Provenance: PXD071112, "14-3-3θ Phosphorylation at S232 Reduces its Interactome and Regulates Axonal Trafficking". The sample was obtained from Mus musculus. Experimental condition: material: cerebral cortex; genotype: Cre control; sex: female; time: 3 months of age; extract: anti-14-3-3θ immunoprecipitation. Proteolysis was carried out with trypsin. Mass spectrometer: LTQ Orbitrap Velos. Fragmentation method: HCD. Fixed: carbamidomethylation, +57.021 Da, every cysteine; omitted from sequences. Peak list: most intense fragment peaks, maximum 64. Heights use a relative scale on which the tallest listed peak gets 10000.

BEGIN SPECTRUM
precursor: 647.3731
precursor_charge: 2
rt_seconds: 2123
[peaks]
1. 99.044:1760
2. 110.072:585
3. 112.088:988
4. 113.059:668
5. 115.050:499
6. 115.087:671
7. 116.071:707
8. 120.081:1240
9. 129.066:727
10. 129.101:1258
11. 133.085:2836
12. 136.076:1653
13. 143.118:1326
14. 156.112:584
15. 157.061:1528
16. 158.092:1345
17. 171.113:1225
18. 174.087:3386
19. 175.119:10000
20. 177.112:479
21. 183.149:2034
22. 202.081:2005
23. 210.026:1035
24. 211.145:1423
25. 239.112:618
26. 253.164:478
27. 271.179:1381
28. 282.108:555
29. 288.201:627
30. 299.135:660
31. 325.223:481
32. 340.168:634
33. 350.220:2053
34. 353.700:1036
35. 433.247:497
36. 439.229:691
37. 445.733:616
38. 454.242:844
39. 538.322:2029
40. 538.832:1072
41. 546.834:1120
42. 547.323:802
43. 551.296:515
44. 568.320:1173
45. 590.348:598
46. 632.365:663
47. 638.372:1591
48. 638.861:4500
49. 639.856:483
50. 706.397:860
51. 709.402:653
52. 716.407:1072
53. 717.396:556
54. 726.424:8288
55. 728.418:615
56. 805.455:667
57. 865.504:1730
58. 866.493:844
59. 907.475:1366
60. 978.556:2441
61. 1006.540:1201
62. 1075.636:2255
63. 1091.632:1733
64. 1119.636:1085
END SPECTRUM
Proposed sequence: NSPLRPNQVIR
Estimated probability: 0.99
Molecular formula: C55H96N20O16 | Share of listed intensity explained: 63% | Bond coverage: 7 of 10 | Termini: one end was not made by the enzyme | Residues the ladder does not order: L4-R5, P6-Q8
Fragment annotation:
* 112.088 = immonium R-NH3
* 158.092 = y1-NH3
* 174.087 = a2
* 175.119 = y1
* 183.149 = internal PL-CO
* 202.081 = b2
* 211.145 = internal PL
* 271.179 = y2-NH3
* 282.108 = b3-NH3
* 288.201 = y2
* 299.135 = b3
* 433.247 = y7-NH3^2
* 439.229 = internal PNQV
* 445.733 = b8-NH3^2
* 454.242 = b8^2
* 538.322 = y9-NH3^2
* 546.834 = y9^2
* 551.296 = b5-NH3
* 568.320 = b5
* 590.348 = y10^2
* 638.372 = precursor-H2O^2
* 638.861 = precursor-NH3^2
* 706.397 = internal PLRPNQ
* 709.402 = y6-NH3
* 726.424 = y6
* 865.504 = y7-NH3
* 907.475 = b8
* 1006.540 = b9
* 1075.636 = y9-NH3
* 1091.632 = a10
* 1119.636 = b10